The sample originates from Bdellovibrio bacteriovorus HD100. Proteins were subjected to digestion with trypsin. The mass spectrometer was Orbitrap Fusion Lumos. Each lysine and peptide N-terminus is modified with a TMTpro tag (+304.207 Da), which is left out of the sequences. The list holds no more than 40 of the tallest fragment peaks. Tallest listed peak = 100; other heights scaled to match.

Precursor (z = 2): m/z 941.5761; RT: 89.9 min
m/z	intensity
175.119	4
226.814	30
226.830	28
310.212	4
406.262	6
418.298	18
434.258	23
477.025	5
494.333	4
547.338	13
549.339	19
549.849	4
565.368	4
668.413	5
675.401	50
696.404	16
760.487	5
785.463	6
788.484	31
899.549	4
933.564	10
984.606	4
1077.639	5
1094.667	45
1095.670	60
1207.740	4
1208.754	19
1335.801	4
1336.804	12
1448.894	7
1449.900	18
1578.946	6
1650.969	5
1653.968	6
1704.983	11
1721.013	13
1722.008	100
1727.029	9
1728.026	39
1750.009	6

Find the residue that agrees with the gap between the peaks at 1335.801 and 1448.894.
Gap 113.093: leucine or isoleucine (L/I), residue mass 113.084.

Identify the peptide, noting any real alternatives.
ELQIPVIALAQLNR
Probability: 99%

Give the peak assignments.
- y1, 175.119
- internal IPV, 310.212
- a1, 406.262
- b1, 434.258
- internal PVIAL, 494.333
- b2, 547.338
- internal PVIALA, 565.368
- y12++, 668.413
- b3, 675.401
- a4, 760.487
- y7, 785.463
- b4, 788.484
- b6, 984.606
- y10-NH3, 1077.639
- y10, 1094.667
- y10 isotope, 1095.670
- y11, 1207.740
- y12, 1335.801
- y13, 1448.894

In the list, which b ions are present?
b1, b2, b3, b4 and b6.

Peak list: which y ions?
y1, y7, y10, y11, y12 and y13.

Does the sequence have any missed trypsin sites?
No.

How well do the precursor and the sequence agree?
The m/z calculates to 941.5759, so the error is +0.2 ppm.